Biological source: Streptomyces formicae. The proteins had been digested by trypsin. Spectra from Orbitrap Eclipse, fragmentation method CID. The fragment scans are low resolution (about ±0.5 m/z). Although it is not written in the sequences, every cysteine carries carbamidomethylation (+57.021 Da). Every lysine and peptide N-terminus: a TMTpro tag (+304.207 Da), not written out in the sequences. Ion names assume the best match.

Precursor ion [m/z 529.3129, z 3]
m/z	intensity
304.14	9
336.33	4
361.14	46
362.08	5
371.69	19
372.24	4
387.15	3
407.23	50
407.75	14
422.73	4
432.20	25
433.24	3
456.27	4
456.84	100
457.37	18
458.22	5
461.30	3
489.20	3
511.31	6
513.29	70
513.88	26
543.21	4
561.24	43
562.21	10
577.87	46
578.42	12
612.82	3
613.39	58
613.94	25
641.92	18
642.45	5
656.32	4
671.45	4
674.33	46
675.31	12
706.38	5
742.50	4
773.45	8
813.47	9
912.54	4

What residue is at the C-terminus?
Arginine (R)

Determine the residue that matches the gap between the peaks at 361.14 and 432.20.
The spacing comes out at 71.06. That corresponds to alanine (A), residue mass 71.04.

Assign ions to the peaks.
| m/z | ion |
|---|---|
| 304.14 | y2 |
| 361.14 | y3 |
| 432.20 | y4 |
| 561.24 | y5 |
| 674.33 | y6 |
| 773.45 | y7 |
| 387.15 | y7(2+) |
| 422.73 | y8(2+) |
| 612.82 | y12(2+) |
| 461.30 | b2 |
| 671.45 | b4 |
| 742.50 | b5 |
| 371.69 | b5(2+) |
| 813.47 | b6 |
| 407.23 | b6(2+) |
| 912.54 | b7 |
| 456.84 | b7(2+) |
| 513.29 | b8(2+) |
| 577.87 | b9(2+) |
| 641.92 | b11(2+) |
| 706.38 | b12(2+) |
| 543.21 | y5-H2O |
| 656.32 | y6-H2O |
| 562.21 | y5+i |
| 675.31 | y6+i |

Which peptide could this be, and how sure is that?
GVPLAAVLEAGER, 0.99

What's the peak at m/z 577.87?
The identity of the m/z 577.87 peak is b9(2+): the first 9 residues (GVPLAAVLE), charge 2+.

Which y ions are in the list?
y2, y3, y4, y5, y6, y7, y8 and y12.